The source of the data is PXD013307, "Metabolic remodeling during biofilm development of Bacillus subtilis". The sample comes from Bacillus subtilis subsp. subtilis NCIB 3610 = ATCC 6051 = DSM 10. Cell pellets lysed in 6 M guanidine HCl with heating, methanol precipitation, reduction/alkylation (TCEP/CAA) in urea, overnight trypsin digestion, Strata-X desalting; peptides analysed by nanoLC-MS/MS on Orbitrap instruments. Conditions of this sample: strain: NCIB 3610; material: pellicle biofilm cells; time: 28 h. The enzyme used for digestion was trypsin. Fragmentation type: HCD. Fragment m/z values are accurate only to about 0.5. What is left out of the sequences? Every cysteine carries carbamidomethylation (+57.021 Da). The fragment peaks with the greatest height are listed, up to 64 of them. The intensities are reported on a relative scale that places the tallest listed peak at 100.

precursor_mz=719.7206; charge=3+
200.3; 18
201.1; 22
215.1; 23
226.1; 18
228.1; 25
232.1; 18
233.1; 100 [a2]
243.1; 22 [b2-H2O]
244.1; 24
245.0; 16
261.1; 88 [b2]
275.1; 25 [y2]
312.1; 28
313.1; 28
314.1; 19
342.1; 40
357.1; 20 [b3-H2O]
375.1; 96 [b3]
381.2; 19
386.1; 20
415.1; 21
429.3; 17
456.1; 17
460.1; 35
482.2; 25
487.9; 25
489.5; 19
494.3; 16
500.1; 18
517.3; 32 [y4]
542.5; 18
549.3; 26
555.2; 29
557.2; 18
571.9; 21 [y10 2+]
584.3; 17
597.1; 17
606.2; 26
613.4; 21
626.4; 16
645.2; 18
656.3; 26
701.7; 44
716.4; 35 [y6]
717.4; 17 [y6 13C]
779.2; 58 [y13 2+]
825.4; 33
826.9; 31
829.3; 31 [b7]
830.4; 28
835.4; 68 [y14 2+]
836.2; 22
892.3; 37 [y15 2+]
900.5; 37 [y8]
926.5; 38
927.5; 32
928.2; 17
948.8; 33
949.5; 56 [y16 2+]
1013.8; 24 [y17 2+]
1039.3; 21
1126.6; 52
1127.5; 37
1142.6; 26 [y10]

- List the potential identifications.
  MENILDLWNQALAQIEKK 0.99

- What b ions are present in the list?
  b2, b3 and b7.

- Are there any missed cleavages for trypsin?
  No cut occurred after K17, so the count is 1.

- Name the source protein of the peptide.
  Chromosomal replication initiator protein DnaA (dnaA, P05648), residues 1 to 18.